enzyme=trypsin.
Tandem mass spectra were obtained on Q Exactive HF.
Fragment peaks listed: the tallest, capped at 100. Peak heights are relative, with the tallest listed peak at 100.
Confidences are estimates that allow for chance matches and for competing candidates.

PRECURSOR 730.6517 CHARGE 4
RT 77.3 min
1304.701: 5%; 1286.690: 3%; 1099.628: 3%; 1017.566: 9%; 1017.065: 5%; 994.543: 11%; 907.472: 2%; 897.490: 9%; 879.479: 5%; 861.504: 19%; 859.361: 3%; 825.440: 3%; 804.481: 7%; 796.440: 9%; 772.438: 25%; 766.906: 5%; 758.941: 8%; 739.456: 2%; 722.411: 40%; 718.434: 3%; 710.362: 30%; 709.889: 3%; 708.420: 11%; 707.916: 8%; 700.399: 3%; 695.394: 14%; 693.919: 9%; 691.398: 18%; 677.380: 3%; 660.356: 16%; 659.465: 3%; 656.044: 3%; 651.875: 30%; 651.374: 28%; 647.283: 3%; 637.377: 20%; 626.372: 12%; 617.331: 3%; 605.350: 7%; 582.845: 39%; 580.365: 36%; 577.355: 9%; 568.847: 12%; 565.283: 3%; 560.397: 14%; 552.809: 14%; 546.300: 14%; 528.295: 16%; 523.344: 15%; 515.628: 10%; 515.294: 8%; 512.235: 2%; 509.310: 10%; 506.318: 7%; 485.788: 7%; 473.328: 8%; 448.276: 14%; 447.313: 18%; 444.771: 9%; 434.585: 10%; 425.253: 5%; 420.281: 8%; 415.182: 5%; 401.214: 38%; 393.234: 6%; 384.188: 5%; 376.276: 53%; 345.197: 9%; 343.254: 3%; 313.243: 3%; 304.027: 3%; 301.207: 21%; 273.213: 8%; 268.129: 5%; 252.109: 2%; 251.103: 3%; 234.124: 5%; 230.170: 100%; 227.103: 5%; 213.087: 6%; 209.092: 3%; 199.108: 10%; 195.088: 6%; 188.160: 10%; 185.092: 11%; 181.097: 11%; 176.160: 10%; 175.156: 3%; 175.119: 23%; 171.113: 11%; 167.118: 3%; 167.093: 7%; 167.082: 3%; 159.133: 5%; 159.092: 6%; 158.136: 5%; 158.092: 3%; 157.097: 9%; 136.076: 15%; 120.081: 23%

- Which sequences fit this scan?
  1. [TMT6plex]-AFPDK[TMT6plex]FHLEPTSPPTTDGFK[TMT6plex] [99%]

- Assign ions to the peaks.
  120.08 [imm(F)]; 230.17 [intact tag]; 273.21 [a1]; 301.21 [b1]; 376.28 [y1]; 415.18 [internal EPTS]; 420.28 [a2]; 434.59 [b7+++]; 448.28 [b2]; 506.32 [y2-NH3]; 509.31 [b5++]; 512.24 [internal PPTTD]; 515.29 [b9+++]; 515.63 [b9+++ isotope]; 523.34 [y2]; 546.30 [y8++]; 580.37 [y3]; 582.85 [b6++]; 651.37 [b7++]; 651.88 [b7++ isotope]; 660.36 [b4]; 677.38 [y4-H2O]; 695.39 [y4]; 707.92 [b8++]; 708.42 [b8++ isotope]; 772.44 [b9++]; 796.44 [y5]; 879.48 [y6-H2O]; 897.49 [y6]; 994.54 [y7]